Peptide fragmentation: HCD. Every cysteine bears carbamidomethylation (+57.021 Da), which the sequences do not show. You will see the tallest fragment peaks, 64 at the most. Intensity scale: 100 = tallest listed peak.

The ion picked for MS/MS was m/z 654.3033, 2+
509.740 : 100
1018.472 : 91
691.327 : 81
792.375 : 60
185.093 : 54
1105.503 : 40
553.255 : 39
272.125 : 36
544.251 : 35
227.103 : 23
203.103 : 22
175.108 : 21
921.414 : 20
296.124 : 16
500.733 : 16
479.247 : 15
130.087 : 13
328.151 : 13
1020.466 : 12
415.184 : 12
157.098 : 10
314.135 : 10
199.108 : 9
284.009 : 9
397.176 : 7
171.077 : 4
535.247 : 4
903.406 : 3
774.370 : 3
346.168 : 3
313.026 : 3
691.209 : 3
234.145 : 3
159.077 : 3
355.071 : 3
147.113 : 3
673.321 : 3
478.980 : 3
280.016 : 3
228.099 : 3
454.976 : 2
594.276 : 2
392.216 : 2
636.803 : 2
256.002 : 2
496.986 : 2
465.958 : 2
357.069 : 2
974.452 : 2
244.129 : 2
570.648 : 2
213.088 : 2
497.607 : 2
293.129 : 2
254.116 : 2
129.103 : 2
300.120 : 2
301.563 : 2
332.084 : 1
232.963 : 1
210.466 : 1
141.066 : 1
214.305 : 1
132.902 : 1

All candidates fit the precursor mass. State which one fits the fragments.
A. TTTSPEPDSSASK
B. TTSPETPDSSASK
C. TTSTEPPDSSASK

B
Matches among the b and y ions: 10 for A, 14 for B and 12 for C.

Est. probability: 99%
Peak assignments: y1-18 at 129.103; y1-17 at 130.087; SA-18 internal at 141.066; y1 at 147.113; SA internal at 159.077; a2 at 175.108; b2-18 at 185.093; TP internal at 199.108; b2 at 203.103; PD internal at 213.088; PE internal at 227.103; y2 at 234.145; b3-18 at 272.125; SPE-18 internal at 296.124; PDS internal at 300.120; SPE internal at 314.135; PET internal at 328.151; y7(2+) at 346.168; y4 at 392.216; TSPE internal at 415.184; y5 at 479.247; y10-18(2+) at 500.733; y10(2+) at 509.740; y11-18(2+) at 544.251; y11(2+) at 553.255; y6 at 594.276; y7-18 at 673.321; y7 at 691.327; y8-18 at 774.370; y8 at 792.375; y9-18 at 903.406; y9 at 921.414; y10 at 1018.472; y11 at 1105.503